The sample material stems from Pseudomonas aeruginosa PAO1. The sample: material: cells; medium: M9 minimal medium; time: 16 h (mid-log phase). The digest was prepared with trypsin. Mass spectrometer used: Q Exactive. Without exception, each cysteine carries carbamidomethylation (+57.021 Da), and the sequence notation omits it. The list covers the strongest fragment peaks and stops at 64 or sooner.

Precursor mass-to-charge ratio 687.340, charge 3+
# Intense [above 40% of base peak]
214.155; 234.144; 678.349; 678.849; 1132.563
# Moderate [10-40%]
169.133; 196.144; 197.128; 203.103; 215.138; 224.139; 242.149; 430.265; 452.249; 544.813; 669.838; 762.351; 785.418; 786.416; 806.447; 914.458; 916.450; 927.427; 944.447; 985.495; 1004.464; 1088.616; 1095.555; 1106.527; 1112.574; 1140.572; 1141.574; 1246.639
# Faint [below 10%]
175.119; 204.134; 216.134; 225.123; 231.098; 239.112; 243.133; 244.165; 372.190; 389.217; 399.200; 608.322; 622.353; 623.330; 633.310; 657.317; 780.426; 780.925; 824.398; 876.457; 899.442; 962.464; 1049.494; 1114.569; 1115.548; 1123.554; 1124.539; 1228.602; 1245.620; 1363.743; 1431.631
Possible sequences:
1. INGNIGNSALGSSIEEEVEK, high
Modified residues: none
Molecular formula: C85H142N24O35
From protein: Phosphomethylpyrimidine synthase (thiC, Q9HUJ2)
Position in protein: 228-247
Protein's organism: Pseudomonas aeruginosa
Precursor neutral mass: 2058.998 Da
Order not fixed by the main ion series: I1-N4, I5-L10, S13-I14, E16-K20
Fragment annotation:
y5 633.310
y6 762.351
y8 962.464
y9 1049.494
y10 1106.527
b4 399.200
y8-18 944.447
b9-17 824.398